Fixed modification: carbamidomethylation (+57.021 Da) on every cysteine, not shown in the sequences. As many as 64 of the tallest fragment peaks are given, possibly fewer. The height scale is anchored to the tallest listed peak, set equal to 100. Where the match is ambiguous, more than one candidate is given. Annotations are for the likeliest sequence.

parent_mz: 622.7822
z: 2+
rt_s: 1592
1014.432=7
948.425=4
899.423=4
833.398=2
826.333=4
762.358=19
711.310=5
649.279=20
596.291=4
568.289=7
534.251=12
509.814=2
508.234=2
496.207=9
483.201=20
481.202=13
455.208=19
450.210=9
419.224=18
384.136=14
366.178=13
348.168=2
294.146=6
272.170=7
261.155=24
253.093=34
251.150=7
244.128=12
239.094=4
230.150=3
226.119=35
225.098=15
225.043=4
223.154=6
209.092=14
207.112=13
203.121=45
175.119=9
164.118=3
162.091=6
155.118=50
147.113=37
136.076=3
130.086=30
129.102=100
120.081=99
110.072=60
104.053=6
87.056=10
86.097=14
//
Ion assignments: 147.113 is y1 +K, 261.155 is y2 +N, 419.224 is y4 +GT, 534.251 is y5 +D, 649.279 is y6 +D, 762.358 is y7 +L, 899.423 is y8 +H, 450.210 is y8++, 1014.432 is y9 +D, 483.201 is b4, 596.291 is b5 +L, 711.310 is b6 +D, 826.333 is b7 +D, 129.102 is y1-H2O, 130.086 is y1-NH3, 244.128 is y2-NH3, 203.121 is a2, 455.208 is a4, 568.289 is a5, 223.154 is internal-HL-CO, 225.098 is internal-DH-CO, 251.150 is internal-HL, 253.093 is internal-DH, 366.178 is internal-DHL, 384.136 is internal-MDH, 481.202 is internal-DHLD, 86.097 is immonium L/I, 87.056 is immonium N, 104.053 is immonium M, 110.072 is immonium H
Candidate: VMDHLDDGTNK
Est. probability: 99%
Modified residues: none; Calculated mass: 1243.5503 Da; Share of listed intensity explained: 68%; Bonds covered: 8 of 10; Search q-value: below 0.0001; Neutral mass: 1243.550 Da; Order not shown by the fragments: V1-M2, G8-T9

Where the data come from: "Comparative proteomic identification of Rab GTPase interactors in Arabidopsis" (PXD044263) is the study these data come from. The sample was taken from Arabidopsis thaliana. Sample conditions: strain: Col-0; material: roots; treatment: naphthyl acetic acid; dose: 5 µM; time: 3 days after treatment (17 days growth); medium: 0.3x Murashige and Skoog, 1% sucrose, liquid; extract: anti-GFP co-immunoprecipitation of crosslinked microsomes. The proteins were cleaved with trypsin. The measurements were made on Q Exactive.